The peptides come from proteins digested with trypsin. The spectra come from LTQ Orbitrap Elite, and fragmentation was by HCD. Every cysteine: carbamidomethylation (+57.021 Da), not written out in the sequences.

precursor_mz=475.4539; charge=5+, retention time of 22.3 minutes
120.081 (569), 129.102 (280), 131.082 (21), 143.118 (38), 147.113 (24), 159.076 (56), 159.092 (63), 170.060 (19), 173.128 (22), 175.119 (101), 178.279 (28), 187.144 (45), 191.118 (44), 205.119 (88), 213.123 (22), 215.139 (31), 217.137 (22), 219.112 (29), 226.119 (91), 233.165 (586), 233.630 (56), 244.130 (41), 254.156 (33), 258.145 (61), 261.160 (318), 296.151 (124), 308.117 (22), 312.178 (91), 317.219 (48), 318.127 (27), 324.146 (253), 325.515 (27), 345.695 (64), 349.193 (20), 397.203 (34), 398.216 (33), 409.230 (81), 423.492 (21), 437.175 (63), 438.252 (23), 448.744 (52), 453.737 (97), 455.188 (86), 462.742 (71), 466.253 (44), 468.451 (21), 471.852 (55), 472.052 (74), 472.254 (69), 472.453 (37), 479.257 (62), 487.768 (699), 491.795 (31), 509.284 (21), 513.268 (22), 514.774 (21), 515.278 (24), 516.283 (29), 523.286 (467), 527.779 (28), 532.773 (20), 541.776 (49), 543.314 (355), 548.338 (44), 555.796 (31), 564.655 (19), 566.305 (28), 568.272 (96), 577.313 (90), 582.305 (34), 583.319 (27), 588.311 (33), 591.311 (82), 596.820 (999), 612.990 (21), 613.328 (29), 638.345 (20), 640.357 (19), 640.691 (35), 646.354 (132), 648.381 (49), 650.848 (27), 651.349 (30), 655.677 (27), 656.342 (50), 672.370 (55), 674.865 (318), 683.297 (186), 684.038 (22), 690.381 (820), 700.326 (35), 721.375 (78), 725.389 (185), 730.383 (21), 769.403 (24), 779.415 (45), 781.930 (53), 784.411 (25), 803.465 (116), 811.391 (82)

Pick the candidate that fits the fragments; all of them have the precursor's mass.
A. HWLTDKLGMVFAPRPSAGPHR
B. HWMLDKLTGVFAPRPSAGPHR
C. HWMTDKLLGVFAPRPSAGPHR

The answer is B.

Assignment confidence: almost certain, 99%
What each peak is:
175.119  y1
312.178  y2
409.230  y3
205.119  y3^2
466.253  y4
233.630  y4^2
721.375  y7
487.768  y9^2
325.515  y9^3
523.286  y10^2
349.193  y10^3
596.820  y11^2
398.216  y11^3
646.354  y12^2
674.865  y13^2
725.389  y14^2
781.930  y15^2
640.357  y18^3
684.038  y19^3
324.146  b2
455.188  b3
568.272  b4
683.297  b5
811.391  b6
462.742  b7^2
513.268  b8^2
541.776  b9^2
591.311  b10^2
612.990  b16^3
655.677  b18^3
479.257  y9-NH3^2
514.774  y10-NH3^2
588.311  y11-NH3^2
437.175  b3-H2O
453.737  b7-H2O^2
532.773  b9-H2O^2
582.305  b10-H2O^2
296.151  a2
471.852  precursor-H2O^5
472.052  precursor-NH3^5
131.082  internal TG-CO
159.076  internal TG
187.144  internal LT-CO
191.118  internal FA-CO
215.139  internal LT
219.112  internal FA
226.119  internal AGP
244.130  internal DK
258.145  internal TGV
318.127  internal WM
509.284  internal PRPSA
566.305  internal PRPSAG
120.081  imm. F
159.092  imm. W
472.254  precursor-NH3^5 13C
472.453  precursor-NH3^5 13C2
515.278  y10-NH3^2 13C
613.328  b16^3 13C
640.691  y18^3 13C
Looks chimeric with: FLFPEGIK, 2+, precursor 475.77. Ions: y1 147.113, b2 261.160, y3 317.219, y5 543.314, y6 690.381, y7 803.465